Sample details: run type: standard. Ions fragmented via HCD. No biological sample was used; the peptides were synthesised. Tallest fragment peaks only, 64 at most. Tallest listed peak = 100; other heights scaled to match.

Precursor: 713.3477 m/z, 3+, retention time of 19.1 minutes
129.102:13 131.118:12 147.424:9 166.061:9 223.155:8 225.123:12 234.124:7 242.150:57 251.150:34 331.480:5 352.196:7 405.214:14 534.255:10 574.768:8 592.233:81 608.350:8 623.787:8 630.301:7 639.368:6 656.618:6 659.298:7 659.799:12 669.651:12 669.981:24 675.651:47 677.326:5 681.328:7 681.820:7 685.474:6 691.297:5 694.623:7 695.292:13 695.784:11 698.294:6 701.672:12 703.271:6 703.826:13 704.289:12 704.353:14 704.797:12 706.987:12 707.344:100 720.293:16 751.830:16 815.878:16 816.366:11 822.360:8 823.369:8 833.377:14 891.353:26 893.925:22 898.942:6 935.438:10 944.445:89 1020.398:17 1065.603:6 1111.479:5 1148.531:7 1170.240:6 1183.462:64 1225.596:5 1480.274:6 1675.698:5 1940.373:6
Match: IHTGVKPYGC[Carbamidomethyl]EQC[Carbamidomethyl]GKTFR, 0.90
Modified residues: carbamidomethylation on C10 and carbamidomethylation on C13
Formula: C92H144N28O27S2
Monoisotopic mass: 2137.0197 Da
Explained intensity: 34%
Bond coverage: 6 of 17
Order taken from the database: G4-V5, P7-C13, G14-R18
Assignments:
| m/z | ion |
|---|---|
| 707.34 | p-H2O^3 |
| 944.45 | y16^2 |
| 675.65 | y17^3 |
| 251.15 | b2 |
| 893.93 | y15^2 |
| 751.83 | y12^2 |
| 815.88 | y13^2 |
| 935.44 | y16-H2O^2 |
| 223.16 | a2 |
| 608.35 | y5 |
| 352.20 | b3 |